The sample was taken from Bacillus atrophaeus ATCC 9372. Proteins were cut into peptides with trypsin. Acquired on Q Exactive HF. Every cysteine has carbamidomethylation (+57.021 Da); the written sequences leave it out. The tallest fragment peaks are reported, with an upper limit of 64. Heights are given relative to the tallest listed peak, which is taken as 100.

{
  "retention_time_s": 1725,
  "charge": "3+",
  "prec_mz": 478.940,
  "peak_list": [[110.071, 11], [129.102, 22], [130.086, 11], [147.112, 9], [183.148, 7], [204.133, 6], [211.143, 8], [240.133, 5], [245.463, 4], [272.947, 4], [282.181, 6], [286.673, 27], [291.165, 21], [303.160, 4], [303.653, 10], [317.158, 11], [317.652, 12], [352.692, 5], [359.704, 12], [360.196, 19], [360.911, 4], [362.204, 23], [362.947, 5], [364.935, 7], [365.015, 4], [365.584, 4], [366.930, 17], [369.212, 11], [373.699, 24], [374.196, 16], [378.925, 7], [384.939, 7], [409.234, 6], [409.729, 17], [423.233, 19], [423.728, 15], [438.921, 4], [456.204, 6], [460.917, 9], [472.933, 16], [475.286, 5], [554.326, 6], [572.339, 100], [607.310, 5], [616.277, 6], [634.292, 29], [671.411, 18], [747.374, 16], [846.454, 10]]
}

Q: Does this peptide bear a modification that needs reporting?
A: Modifications to report: none.

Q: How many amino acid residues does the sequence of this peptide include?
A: Residue count: 13.

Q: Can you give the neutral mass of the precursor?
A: Evaluating 3 × (m/z − 1.00728) gives 1433.798 Da.

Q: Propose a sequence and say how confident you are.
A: QKQEHLVPLASGK (99%)

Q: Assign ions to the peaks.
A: 110.07 -> immonium H, 129.10 -> y1-H2O, 130.09 -> y1-NH3, 147.11 -> y1, 183.15 -> PL-CO internal, 204.13 -> y2, 211.14 -> PL internal, 240.13 -> b2-NH3, 282.18 -> PLA internal, 286.67 -> y6(2+), 291.17 -> y3, 317.16 -> b5-H2O(2+), 317.65 -> b5-NH3(2+), 362.20 -> y4, 369.21 -> PLAS internal, 373.70 -> b6-H2O(2+), 374.20 -> b6-NH3(2+), 423.23 -> b7-H2O(2+), 423.73 -> b7-NH3(2+), 472.93 -> prec-H2O(3+), 475.29 -> y5, 554.33 -> y6-H2O, 572.34 -> y6, 634.29 -> b5-NH3, 671.41 -> y7, 747.37 -> b6-NH3

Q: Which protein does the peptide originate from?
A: Acyl-CoA dehydrogenase, short-chain specific (BATR1942_07185, A0ABM5LX68), residues 106 to 118.

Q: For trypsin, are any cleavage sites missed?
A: The sequence shows 1: after K2.